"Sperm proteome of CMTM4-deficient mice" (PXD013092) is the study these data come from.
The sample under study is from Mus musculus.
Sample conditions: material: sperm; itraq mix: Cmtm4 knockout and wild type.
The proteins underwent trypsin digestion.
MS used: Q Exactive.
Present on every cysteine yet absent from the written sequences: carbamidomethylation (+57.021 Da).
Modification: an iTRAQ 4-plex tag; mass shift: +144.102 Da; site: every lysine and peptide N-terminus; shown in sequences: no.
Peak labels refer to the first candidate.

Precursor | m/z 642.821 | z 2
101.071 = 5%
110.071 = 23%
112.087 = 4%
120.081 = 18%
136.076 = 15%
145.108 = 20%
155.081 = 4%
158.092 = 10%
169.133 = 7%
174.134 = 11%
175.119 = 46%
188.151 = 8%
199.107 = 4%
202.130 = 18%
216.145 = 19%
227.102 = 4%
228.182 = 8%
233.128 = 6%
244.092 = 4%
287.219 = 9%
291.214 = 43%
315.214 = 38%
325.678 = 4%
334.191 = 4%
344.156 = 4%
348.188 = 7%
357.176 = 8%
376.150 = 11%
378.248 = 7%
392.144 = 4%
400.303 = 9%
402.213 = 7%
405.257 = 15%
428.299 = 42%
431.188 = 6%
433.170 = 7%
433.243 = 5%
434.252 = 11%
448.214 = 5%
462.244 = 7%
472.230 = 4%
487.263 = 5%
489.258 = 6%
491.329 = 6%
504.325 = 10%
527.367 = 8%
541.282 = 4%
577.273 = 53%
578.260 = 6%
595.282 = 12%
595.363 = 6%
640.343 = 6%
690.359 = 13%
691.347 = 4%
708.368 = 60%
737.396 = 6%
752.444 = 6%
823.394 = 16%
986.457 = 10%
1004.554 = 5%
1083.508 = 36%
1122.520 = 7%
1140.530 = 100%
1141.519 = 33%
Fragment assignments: y(1) at 175.12; y(4) at 448.21; y(5) at 595.28; y(6) at 708.37; y(7) at 823.39; y(8) at 986.46; y(9) at 1083.51; b(1) at 202.13; b(3) at 462.24; b(4) at 577.27; b(5) at 690.36; y(1)-NH3 at 158.09; y(3)-NH3 at 344.16; y(4)-NH3 at 431.19; y(5)-NH3 at 578.26; y(6)-NH3 at 691.35; a(1) at 174.13; a(3) at 434.25; int PYD at 376.15; imm R-NH3 at 112.09; imm F at 120.08; imm Y at 136.08; cleaved tag at 145.11
Likeliest peptide: GPYDIFSGER
Assignment confidence: almost certain, 99%
Alternative assignments: none found
Formula: C55[13C]3H85N14[15N]O18 | From protein: Ciliary microtubule-associated protein 2 (Cimap2, A2AVQ5) | Residues: 229-238 | Protein's organism: Mus musculus | Measured neutral mass: 1283.627 Da